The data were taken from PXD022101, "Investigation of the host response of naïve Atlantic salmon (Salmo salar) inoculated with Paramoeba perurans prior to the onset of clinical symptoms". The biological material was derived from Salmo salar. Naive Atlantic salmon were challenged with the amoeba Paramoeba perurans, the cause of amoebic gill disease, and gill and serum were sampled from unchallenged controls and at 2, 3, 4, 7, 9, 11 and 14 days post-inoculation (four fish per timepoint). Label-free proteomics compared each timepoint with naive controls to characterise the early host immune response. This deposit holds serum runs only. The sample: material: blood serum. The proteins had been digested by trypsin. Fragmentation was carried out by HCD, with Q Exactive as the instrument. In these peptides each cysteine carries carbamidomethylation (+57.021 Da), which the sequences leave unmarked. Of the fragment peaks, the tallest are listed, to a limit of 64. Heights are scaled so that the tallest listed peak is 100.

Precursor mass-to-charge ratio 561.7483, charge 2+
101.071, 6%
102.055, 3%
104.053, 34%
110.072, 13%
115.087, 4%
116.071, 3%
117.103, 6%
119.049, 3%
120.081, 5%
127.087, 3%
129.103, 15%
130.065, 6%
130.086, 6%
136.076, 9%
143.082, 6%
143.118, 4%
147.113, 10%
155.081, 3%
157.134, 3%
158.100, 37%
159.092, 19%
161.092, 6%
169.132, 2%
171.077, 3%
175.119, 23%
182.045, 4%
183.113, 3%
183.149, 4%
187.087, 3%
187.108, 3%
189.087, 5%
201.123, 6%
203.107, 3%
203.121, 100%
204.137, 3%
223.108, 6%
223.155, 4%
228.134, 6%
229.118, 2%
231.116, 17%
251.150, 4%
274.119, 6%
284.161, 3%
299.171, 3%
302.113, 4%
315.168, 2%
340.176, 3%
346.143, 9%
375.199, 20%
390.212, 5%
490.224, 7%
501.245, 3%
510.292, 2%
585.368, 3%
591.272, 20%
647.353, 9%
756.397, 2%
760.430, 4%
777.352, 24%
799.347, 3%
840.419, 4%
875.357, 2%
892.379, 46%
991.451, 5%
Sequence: MVDWTDAER
Confidence in the match: 0.99
Mods: none
Explained intensity: 57%
Bonds covered: 7 of 8
Order not shown by the fragments: A7-E8
Ions assigned: y(1) +R at 175.12; y(3) +AE at 375.20; y(4) +D at 490.22; y(5) +T at 591.27; y(6) +W at 777.35; y(7) +D at 892.38; y(8) +V at 991.45; b(2) +MV at 231.12; b(3) +D at 346.14; y(7)-NH3 at 875.36; a(2) at 203.12; internal DW-CO at 274.12; internal DW at 302.11; imm E at 102.06; imm M at 104.05; imm W at 159.09